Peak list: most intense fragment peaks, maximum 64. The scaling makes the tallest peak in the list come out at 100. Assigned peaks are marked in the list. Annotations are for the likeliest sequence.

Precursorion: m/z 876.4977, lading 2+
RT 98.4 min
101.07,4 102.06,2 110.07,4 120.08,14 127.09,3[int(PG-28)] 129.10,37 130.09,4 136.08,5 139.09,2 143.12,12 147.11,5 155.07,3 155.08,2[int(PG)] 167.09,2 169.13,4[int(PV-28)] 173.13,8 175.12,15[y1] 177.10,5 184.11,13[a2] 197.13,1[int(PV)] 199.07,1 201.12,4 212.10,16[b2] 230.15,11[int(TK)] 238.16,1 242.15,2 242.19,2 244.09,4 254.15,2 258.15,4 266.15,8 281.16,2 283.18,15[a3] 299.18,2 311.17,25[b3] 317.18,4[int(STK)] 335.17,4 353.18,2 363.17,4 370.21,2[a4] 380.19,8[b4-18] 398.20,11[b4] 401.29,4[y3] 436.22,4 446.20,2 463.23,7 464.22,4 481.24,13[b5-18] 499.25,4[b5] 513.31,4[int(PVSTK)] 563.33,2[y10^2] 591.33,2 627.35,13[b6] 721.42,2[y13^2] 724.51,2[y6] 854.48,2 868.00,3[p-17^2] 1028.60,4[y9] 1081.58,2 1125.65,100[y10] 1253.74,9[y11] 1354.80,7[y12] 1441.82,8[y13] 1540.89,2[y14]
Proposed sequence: [Carbamidomethyl]-GPVSTKPGSC[Carbamidomethyl]PIILIR (70%)
Precursor neutral mass: 1750.981 Da

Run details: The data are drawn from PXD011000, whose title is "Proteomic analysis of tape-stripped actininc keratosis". The sample originates from Homo sapiens. Recorded for this sample: material: skin stratum corneum (tape strip); clinical group: actinic keratosis lesion. Proteins were digested with trypsin. Data were collected with HCD fragmentation on Q Exactive.